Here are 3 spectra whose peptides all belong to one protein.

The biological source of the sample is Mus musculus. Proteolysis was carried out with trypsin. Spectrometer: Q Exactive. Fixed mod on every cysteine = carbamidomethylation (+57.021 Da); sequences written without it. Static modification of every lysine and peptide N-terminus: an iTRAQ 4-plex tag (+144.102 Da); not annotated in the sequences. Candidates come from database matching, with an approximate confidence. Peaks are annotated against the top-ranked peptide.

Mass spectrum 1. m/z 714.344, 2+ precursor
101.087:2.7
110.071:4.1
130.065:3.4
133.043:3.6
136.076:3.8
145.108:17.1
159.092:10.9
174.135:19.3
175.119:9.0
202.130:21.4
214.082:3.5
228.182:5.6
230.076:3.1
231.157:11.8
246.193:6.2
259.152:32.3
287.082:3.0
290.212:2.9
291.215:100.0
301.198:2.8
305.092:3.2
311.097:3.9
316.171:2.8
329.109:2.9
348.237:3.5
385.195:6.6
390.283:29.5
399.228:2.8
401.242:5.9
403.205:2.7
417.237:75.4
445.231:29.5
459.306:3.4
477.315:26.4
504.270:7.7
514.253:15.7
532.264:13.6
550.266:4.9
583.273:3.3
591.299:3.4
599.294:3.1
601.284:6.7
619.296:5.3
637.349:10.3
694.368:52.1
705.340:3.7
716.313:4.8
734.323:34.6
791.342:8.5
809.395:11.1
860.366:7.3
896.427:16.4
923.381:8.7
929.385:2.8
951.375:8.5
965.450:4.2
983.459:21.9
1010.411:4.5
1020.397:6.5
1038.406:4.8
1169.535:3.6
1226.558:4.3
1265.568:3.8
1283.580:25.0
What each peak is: 291.215 y1 +K | 390.283 y2 +V | 477.315 y3 +S | 637.349 y4 +C | 694.368 y5 +G | 809.395 y6 +D | 896.427 y7 +S | 983.459 y8 +S | 1169.535 y9 +W | 1226.558 y10 +G | 202.130 b1 +G | 259.152 b2 +G | 445.231 b3 +W | 532.264 b4 +S | 619.296 b5 +S | 734.323 b6 +D | 791.342 b7 +G | 951.375 b8 +C | 1038.406 b9 +S | 459.306 y3-18 | 965.450 y8-18 | 514.253 b4-18 | 601.284 b5-18 | 716.313 b6-18 | 1020.397 b9-18 | 174.135 a1 | 231.157 a2 | 417.237 a3 | 504.270 a4 | 591.299 a5 | 923.381 a8 | 1010.411 a9 | 705.340 p-18^2+ | 287.082 internal-GCS-18 | 305.092 internal-GCS | 133.043 imm C(cam) | 159.092 imm W | 145.108 whole tag
Candidates, best first:
* GGWSSDGCSVK, 99%

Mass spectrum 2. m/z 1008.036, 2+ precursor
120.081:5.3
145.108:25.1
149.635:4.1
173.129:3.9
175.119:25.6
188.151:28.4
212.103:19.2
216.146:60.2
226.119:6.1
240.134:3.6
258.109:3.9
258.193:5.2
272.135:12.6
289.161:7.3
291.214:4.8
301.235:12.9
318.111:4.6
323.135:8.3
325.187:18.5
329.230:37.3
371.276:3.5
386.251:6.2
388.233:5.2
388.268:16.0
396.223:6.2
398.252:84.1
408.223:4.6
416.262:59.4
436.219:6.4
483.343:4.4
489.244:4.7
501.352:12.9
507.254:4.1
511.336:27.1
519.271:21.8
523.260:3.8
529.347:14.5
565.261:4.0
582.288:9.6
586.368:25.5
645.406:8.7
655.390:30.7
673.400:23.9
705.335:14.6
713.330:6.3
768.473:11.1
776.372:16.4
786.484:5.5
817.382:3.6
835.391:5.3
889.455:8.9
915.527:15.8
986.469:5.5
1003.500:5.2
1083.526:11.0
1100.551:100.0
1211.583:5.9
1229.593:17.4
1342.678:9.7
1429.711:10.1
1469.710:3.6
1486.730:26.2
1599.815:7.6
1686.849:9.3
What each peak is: 175.119 y1 +R | 289.161 y2 +N | 388.233 y3 +V | 519.271 y4 +M | 705.335 y6 +GE | 776.372 y7 +A | 889.455 y8 +L | 1003.500 y9 +N | 1100.551 y10 +P | 1229.593 y11 +E | 1342.678 y12 +L | 1429.711 y13 +S | 1486.730 y14 +G | 1599.815 y15 +L | 1686.849 y16 +S | 216.146 b1 +A | 329.230 b2 +L | 416.262 b3 +S | 529.347 b4 +L | 586.368 b5 +G | 673.400 b6 +S | 786.484 b7 +L | 915.527 b8 +E | 272.135 y2-17 | 986.469 y9-17 | 1083.526 y10-17 | 1211.583 y11-18 | 1469.710 y14-17 | 398.252 b3-18 | 511.336 b4-18 | 655.390 b6-18 | 768.473 b7-18 | 188.151 a1 | 301.235 a2 | 388.268 a3 | 501.352 a4 | 645.406 a6 | 212.103 internal-PN | 258.109 internal-AGE | 318.111 internal-GEM | 325.187 internal-PNL | 396.223 internal-PNLA | 582.288 internal-PNLAGE | 145.108 whole tag
Candidates, best first:
* ALSLGSLEPNLAGEMVNR, 99%

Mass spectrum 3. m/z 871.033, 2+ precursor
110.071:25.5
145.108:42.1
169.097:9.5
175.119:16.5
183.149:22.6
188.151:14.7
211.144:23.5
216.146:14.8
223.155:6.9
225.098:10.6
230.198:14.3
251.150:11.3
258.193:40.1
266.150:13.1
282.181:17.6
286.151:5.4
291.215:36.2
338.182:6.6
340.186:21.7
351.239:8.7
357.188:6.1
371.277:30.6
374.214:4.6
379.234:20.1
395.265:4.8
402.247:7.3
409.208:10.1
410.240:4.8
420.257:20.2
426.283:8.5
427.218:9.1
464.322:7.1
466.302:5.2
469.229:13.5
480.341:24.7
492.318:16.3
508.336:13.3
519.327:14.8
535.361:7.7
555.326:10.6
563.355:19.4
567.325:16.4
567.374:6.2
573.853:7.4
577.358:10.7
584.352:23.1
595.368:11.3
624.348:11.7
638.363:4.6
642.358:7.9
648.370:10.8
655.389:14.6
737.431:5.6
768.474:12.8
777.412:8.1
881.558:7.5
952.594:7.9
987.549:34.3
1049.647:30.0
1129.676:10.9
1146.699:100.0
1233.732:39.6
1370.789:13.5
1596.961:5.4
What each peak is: 175.119 y1 +R | 374.214 y3 +AQ | 584.352 y5 +PL | 655.389 y6 +A | 768.474 y7 +L | 881.558 y8 +L | 952.594 y9 +A | 1049.647 y10 +P | 1146.699 y11 +P | 573.853 y11^2+ | 1233.732 y12 +S | 1370.789 y13 +H | 258.193 b1 +L | 371.277 b2 +L | 508.336 b3 +H | 595.368 b4 +S | 286.151 y2-17 | 357.188 y3-17 | 567.325 y5-17 | 638.363 y6-17 | 1129.676 y11-17 | 577.358 b4-18 | 230.198 a1 | 480.341 a3 | 567.374 a4 | 169.097 internal-PA | 183.149 internal-PL-28 | 211.144 internal-PL | 223.155 internal-LH-28 | 225.098 internal-HS | 251.150 internal-LH | 266.150 internal-PPA | 282.181 internal-PAL | 338.182 internal-LHS | 379.234 internal-PPAL | 395.265 internal-PALL | 410.240 internal-PLAQ | 466.302 internal-PALLA | 492.318 internal-PPALL | 563.355 internal-PPALLA | 110.071 imm H | 145.108 whole tag
Candidates, best first:
* LLHSPPALLAPLAQR, 99%

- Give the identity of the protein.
  Adhesion G-protein coupled receptor G2 (Adgrg2, Q8CJ12).

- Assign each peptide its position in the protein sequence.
  ALSLGSLEPNLAGEMVNR (379-396), LLHSPPALLAPLAQR (400-414), GGWSSDGCSVK (574-584).

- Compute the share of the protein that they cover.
  Coverage 4% (44/1009 residues).